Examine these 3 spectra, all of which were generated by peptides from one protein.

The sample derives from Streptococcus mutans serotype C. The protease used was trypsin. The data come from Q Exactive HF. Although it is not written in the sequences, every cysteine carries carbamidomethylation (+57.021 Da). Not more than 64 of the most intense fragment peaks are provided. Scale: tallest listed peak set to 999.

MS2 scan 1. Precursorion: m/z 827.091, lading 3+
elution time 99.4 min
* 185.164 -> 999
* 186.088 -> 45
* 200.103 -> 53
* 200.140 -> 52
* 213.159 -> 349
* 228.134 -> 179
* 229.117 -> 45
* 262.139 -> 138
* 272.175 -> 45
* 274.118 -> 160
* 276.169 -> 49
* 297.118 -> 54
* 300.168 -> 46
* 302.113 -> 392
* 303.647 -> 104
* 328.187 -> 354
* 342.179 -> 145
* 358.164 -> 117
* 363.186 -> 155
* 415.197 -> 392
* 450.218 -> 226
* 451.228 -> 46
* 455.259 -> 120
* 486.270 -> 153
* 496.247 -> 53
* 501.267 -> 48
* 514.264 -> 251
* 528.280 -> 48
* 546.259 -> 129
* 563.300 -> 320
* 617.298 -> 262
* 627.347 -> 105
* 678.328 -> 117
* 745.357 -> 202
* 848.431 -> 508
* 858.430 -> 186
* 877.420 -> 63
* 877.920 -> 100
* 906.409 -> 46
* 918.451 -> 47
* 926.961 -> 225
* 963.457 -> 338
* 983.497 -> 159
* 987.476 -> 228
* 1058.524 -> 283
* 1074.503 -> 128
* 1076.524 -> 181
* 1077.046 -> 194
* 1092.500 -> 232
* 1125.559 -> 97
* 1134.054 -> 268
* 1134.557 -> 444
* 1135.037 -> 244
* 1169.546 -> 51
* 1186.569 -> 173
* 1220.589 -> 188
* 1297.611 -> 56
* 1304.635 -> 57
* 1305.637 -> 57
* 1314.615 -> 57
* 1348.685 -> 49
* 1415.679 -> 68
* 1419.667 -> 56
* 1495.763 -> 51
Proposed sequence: VIDWLVEEFKKEN[Deamidated]GIDLSTDK
Conf.: secure
Ion assignments:
* 185.164 -> 999 a2
* 186.088 -> 45 unknown
* 200.103 -> 53 unknown
* 200.140 -> 52 unknown
* 213.159 -> 349 b2
* 228.134 -> 179 unknown
* 229.117 -> 45 internal ID
* 262.139 -> 138 y2
* 272.175 -> 45 internal WL-CO
* 274.118 -> 160 internal DW-CO
* 276.169 -> 49 internal FK
* 297.118 -> 54 unknown
* 300.168 -> 46 internal WL
* 302.113 -> 392 internal DW
* 303.647 -> 104 unknown
* 328.187 -> 354 b3
* 342.179 -> 145 unknown
* 358.164 -> 117 unknown
* 363.186 -> 155 y3
* 415.197 -> 392 internal IDW
* 450.218 -> 226 y4
* 451.228 -> 46 unknown
* 455.259 -> 120 unknown
* 486.270 -> 153 a4
* 496.247 -> 53 b4-H2O
* 501.267 -> 48 internal KKEN[Deamidated]
* 514.264 -> 251 b4
* 528.280 -> 48 internal IDWL
* 546.259 -> 129 unknown
* 563.300 -> 320 y5
* 617.298 -> 262 unknown
* 627.347 -> 105 b5
* 678.328 -> 117 y6
* 745.357 -> 202 unknown
* 848.431 -> 508 y8
* 858.430 -> 186 unknown
* 877.420 -> 63 y15++
* 877.920 -> 100 y15++ M+1
* 906.409 -> 46 unknown
* 918.451 -> 47 y16-NH3++
* 926.961 -> 225 y16++
* 963.457 -> 338 y9
* 983.497 -> 159 y17++
* 987.476 -> 228 unknown
* 1058.524 -> 283 unknown
* 1074.503 -> 128 y10-H2O
* 1076.524 -> 181 unknown
* 1077.046 -> 194 unknown
* 1092.500 -> 232 y10
* 1125.559 -> 97 unknown
* 1134.054 -> 268 y19++
* 1134.557 -> 444 y19++ M+1
* 1135.037 -> 244 unknown
* 1169.546 -> 51 unknown
* 1186.569 -> 173 unknown
* 1220.589 -> 188 y11
* 1297.611 -> 56 unknown
* 1304.635 -> 57 unknown
* 1305.637 -> 57 unknown
* 1314.615 -> 57 unknown
* 1348.685 -> 49 y12
* 1415.679 -> 68 unknown
* 1419.667 -> 56 unknown
* 1495.763 -> 51 y13

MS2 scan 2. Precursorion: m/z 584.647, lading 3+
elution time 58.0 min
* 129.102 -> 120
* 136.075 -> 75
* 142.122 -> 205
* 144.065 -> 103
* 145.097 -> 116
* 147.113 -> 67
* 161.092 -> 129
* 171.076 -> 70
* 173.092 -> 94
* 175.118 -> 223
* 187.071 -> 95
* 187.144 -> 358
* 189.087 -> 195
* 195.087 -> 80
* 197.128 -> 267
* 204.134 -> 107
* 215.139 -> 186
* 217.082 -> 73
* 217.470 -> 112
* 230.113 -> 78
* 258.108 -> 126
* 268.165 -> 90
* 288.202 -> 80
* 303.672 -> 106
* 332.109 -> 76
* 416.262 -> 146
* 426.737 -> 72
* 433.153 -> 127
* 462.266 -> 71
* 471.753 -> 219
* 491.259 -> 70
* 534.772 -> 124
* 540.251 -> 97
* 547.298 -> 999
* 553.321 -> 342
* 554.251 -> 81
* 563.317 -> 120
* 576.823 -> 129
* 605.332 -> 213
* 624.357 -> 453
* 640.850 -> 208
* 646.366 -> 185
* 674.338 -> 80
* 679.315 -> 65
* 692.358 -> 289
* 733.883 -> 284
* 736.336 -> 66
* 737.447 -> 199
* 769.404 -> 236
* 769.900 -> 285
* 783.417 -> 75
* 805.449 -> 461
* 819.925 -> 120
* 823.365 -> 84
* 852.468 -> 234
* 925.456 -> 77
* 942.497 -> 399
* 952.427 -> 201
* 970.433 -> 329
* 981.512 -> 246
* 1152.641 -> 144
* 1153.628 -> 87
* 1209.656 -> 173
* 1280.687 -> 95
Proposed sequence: ITAGEAGPLHLETSLSR
Conf.: secure
Ion assignments:
* 129.102 -> 120 unknown
* 136.075 -> 75 unknown
* 142.122 -> 205 unknown
* 144.065 -> 103 unknown
* 145.097 -> 116 unknown
* 147.113 -> 67 unknown
* 161.092 -> 129 unknown
* 171.076 -> 70 unknown
* 173.092 -> 94 unknown
* 175.118 -> 223 y1
* 187.071 -> 95 unknown
* 187.144 -> 358 a2
* 189.087 -> 195 unknown
* 195.087 -> 80 unknown
* 197.128 -> 267 b2-H2O
* 204.134 -> 107 unknown
* 215.139 -> 186 b2
* 217.082 -> 73 unknown
* 217.470 -> 112 unknown
* 230.113 -> 78 internal TAG
* 258.108 -> 126 internal AGE
* 268.165 -> 90 b3-H2O
* 288.202 -> 80 unknown
* 303.672 -> 106 unknown
* 332.109 -> 76 unknown
* 416.262 -> 146 unknown
* 426.737 -> 72 unknown
* 433.153 -> 127 unknown
* 462.266 -> 71 y4
* 471.753 -> 219 y8++
* 491.259 -> 70 unknown
* 534.772 -> 124 unknown
* 540.251 -> 97 unknown
* 547.298 -> 999 unknown
* 553.321 -> 342 unknown
* 554.251 -> 81 unknown
* 563.317 -> 120 y5
* 576.823 -> 129 y10++
* 605.332 -> 213 y11++
* 624.357 -> 453 unknown
* 640.850 -> 208 y12++
* 646.366 -> 185 unknown
* 674.338 -> 80 y6-H2O
* 679.315 -> 65 unknown
* 692.358 -> 289 y6
* 733.883 -> 284 y14++
* 736.336 -> 66 unknown
* 737.447 -> 199 unknown
* 769.404 -> 236 y15++
* 769.900 -> 285 y15++ M+1
* 783.417 -> 75 unknown
* 805.449 -> 461 y7
* 819.925 -> 120 y16++
* 823.365 -> 84 unknown
* 852.468 -> 234 unknown
* 925.456 -> 77 unknown
* 942.497 -> 399 y8
* 952.427 -> 201 unknown
* 970.433 -> 329 unknown
* 981.512 -> 246 unknown
* 1152.641 -> 144 y10
* 1153.628 -> 87 unknown
* 1209.656 -> 173 y11
* 1280.687 -> 95 y12

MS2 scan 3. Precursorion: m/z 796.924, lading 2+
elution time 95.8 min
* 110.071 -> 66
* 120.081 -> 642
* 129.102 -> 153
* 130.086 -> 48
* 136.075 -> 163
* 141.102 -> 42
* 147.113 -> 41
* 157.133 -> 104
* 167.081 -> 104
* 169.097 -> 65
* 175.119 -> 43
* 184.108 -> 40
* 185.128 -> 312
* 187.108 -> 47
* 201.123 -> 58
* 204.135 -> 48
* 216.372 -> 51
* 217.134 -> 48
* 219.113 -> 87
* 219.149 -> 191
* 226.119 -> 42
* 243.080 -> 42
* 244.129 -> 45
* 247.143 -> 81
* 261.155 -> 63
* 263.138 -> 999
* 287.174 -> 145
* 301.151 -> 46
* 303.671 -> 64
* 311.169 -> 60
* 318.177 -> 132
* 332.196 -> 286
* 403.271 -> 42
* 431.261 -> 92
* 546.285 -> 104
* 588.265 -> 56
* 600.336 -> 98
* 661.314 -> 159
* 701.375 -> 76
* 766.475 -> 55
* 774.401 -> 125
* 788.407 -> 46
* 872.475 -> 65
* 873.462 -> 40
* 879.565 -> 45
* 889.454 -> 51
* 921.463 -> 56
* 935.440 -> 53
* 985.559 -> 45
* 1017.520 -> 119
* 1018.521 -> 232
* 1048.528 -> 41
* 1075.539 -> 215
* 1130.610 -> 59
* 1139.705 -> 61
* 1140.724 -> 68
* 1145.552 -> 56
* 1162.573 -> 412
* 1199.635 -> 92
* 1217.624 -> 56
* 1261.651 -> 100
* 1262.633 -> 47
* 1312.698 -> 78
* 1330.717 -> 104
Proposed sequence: KDLSGVTSTQISLPF
Conf.: secure
Ion assignments:
* 110.071 -> 66 unknown
* 120.081 -> 642 immonium F
* 129.102 -> 153 unknown
* 130.086 -> 48 unknown
* 136.075 -> 163 unknown
* 141.102 -> 42 unknown
* 147.113 -> 41 unknown
* 157.133 -> 104 unknown
* 167.081 -> 104 unknown
* 169.097 -> 65 unknown
* 175.119 -> 43 unknown
* 184.108 -> 40 unknown
* 185.128 -> 312 unknown
* 187.108 -> 47 unknown
* 201.123 -> 58 unknown
* 204.135 -> 48 unknown
* 216.372 -> 51 unknown
* 217.134 -> 48 unknown
* 219.113 -> 87 unknown
* 219.149 -> 191 unknown
* 226.119 -> 42 b2-H2O
* 243.080 -> 42 unknown
* 244.129 -> 45 b2
* 247.143 -> 81 unknown
* 261.155 -> 63 unknown
* 263.138 -> 999 y2
* 287.174 -> 145 unknown
* 301.151 -> 46 unknown
* 303.671 -> 64 unknown
* 311.169 -> 60 unknown
* 318.177 -> 132 unknown
* 332.196 -> 286 unknown
* 403.271 -> 42 unknown
* 431.261 -> 92 unknown
* 546.285 -> 104 unknown
* 588.265 -> 56 unknown
* 600.336 -> 98 b6
* 661.314 -> 159 unknown
* 701.375 -> 76 b7
* 766.475 -> 55 unknown
* 774.401 -> 125 unknown
* 788.407 -> 46 b8
* 872.475 -> 65 unknown
* 873.462 -> 40 unknown
* 879.565 -> 45 unknown
* 889.454 -> 51 b9
* 921.463 -> 56 unknown
* 935.440 -> 53 unknown
* 985.559 -> 45 unknown
* 1017.520 -> 119 b10
* 1018.521 -> 232 unknown
* 1048.528 -> 41 unknown
* 1075.539 -> 215 unknown
* 1130.610 -> 59 b11
* 1139.705 -> 61 unknown
* 1140.724 -> 68 unknown
* 1145.552 -> 56 unknown
* 1162.573 -> 412 unknown
* 1199.635 -> 92 b12-H2O
* 1217.624 -> 56 b12
* 1261.651 -> 100 unknown
* 1262.633 -> 47 unknown
* 1312.698 -> 78 b13-H2O
* 1330.717 -> 104 b13

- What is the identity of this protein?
  Chaperone protein DnaK (dnaK, O06942).

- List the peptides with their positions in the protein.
  VIDWLVEEFKKENGIDLSTDK (206-226), KDLSGVTSTQISLPF (241-255), ITAGEAGPLHLETSLSR (256-272).

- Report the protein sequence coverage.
  Coverage: 53 of 612 residues, 9%.